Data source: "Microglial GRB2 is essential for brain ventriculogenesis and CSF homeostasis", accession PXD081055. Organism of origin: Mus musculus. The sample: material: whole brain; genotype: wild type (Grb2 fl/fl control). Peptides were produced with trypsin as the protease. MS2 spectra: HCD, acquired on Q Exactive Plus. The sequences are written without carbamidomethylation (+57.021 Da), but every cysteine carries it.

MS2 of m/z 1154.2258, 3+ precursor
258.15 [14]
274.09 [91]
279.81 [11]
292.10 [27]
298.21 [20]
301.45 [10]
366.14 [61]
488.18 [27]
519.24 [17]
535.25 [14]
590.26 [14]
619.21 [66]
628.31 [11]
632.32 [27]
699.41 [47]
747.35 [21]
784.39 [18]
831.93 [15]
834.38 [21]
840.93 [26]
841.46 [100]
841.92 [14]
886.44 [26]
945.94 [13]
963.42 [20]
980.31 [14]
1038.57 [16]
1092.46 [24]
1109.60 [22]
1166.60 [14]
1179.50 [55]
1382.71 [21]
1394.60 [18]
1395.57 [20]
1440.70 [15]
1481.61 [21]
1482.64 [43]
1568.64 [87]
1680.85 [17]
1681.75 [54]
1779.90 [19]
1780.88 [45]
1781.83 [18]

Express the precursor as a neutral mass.
3459.656 Da; that is (m/z − 1.00728) times 3.

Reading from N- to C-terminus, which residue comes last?
That is lysine (K).

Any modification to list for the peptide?
Nope.

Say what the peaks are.
519.24 = y5 | 632.32 = y6 | 747.35 = y7 | 834.38 = y8 | 963.42 = y9 | 1092.46 = y10 | 1179.50 = y11 | 590.26 = y11^2 | 1394.60 = y13 | 1481.61 = y14 | 1568.64 = y15 | 1681.75 = y16 | 298.21 = b3 | 699.41 = b7 | 1038.57 = b10 | 1109.60 = b11 | 1382.71 = b14 | 784.39 = b16^2 | 1680.85 = b17 | 840.93 = b17^2 | 831.93 = b17-18^2

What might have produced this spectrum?
  LIAASSRPNQAGSEGQLVLSSSQSEESDLGEEGK [99%]

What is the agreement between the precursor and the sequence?
The deviation from the calculated m/z of 1154.2273 is -1.3 ppm.

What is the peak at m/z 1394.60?
m/z 1394.60 represents y13, namely the last 13 residues (SQSEESDLGEEGK), charge 1+.